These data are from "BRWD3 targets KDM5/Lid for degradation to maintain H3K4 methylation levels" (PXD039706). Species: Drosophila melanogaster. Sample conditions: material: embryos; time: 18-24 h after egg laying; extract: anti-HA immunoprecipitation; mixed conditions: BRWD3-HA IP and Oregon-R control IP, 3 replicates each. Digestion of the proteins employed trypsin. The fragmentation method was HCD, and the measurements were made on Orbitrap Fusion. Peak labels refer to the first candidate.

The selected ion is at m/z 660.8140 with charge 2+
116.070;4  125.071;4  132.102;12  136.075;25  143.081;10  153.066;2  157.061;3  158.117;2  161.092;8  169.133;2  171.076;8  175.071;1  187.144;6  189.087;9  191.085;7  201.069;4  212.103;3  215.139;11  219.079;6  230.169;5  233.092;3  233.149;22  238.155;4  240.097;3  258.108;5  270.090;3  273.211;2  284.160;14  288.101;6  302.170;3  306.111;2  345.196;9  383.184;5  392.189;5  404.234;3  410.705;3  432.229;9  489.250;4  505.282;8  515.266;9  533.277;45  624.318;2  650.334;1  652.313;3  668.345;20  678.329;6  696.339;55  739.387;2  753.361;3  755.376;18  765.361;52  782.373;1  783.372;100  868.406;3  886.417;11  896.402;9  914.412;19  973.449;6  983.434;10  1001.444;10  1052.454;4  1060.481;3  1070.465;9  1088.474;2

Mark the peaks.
[(132.102, "y1 +L"), (233.149, "y2 +T"), (345.196, "b1 +[TMT6plex]-D"), (432.229, "b2 +S"), (533.277, "b3 +T"), (696.339, "b4 +Y"), (783.372, "b5 +S"), (914.412, "b6 +M"), (1001.444, "b7 +S"), (1088.474, "b8 +S"), (215.139, "y2-H2O"), (302.170, "y3-H2O"), (515.266, "b3-H2O"), (678.329, "b4-H2O"), (765.361, "b5-H2O"), (896.402, "b6-H2O"), (983.434, "b7-H2O"), (1070.465, "b8-H2O"), (404.234, "a2"), (505.282, "a3"), (668.345, "a4"), (755.376, "a5"), (886.417, "a6"), (973.449, "a7"), (1060.481, "a8"), (157.061, "internal-SS-H2O"), (161.092, "internal-ST-CO"), (171.076, "internal-ST-H2O"), (175.071, "internal-SS"), (189.087, "internal-ST"), (191.085, "internal-SM-CO"), (201.069, "internal-SM-H2O"), (219.079, "internal-SM"), (288.101, "internal-SMS-H2O"), (306.111, "internal-SMS"), (136.075, "imm. Y"), (230.169, "whole tag")]

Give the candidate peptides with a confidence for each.
[TMT6plex]-DSTYSMSSTL, probability 99%

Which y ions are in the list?
y1 and y2.

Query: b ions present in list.
b1, b2, b3, b4, b5, b6, b7 and b8.

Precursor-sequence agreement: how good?
Calculated m/z 660.8132 implies an error of +1.3 ppm.

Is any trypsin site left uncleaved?
Missed sites: 0.